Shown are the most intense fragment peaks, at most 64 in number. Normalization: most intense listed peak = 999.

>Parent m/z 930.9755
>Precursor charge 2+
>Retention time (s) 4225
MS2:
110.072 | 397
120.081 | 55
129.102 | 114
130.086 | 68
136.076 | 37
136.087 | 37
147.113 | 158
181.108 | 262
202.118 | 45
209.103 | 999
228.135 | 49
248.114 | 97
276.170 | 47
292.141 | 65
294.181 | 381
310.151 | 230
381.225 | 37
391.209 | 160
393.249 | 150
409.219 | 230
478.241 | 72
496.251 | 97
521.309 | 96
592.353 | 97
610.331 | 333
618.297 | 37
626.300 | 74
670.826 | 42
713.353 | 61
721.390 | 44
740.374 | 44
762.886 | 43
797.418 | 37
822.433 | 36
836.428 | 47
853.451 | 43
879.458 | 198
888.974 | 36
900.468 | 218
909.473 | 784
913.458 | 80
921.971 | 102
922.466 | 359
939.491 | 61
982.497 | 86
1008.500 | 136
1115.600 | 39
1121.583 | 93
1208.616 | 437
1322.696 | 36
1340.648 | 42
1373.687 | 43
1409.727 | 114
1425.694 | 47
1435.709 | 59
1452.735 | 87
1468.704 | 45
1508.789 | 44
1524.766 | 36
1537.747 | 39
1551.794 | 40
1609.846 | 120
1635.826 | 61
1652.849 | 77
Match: HATVSR(+0.98)SLEGTEAQVFK
Confidence in the match: confident, 99%
Competing matches: none close
Modifications: citrullination on R6 | Elemental formula: C80H129N23O28 | Monoisotopic mass: 1859.9377 Da | Intensity explained: 70% | Protein: Protein flightless-1 homolog (FLII, Q13045) | Location: 816-832 | Protein's organism: Homo sapiens | Stretches of unproven order: H1-A2, E12-A13
Peak identities: [(209.10, "b2"), (1208.62, "y11"), (110.07, "H immonium"), (294.18, "y2"), (922.47, "prec-17^2+"), (181.11, "a2"), (310.15, "b3"), (409.22, "b4"), (879.46, "y8"), (391.21, "b4-18"), (147.11, "y1"), (393.25, "y3"), (1008.50, "y9"), (129.10, "y1-18"), (921.97, "prec-18^2+"), (496.25, "b5"), (521.31, "y4"), (1121.58, "y10"), (1452.74, "y13"), (982.50, "b9"), (1652.85, "y15"), (626.30, "b12-18^2+"), (478.24, "b5-18"), (130.09, "y1-17"), (292.14, "b3-18"), (1635.83, "y15-17"), (1435.71, "y13-17"), (120.08, "F immonium"), (228.14, "internal QV"), (276.17, "y2-18"), (836.43, "b8-17"), (1468.70, "b14"), (740.37, "b7"), (721.39, "y6"), (853.45, "b8"), (1340.65, "b13"), (670.83, "b13^2+"), (1551.79, "y14"), (381.23, "a4"), (822.43, "y7")]

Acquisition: The sample was obtained from Homo sapiens. Sample details: material: saliva; clinical group: healthy; fraction: 2. The proteins were cleaved with trypsin. Fragmentation was carried out by HCD.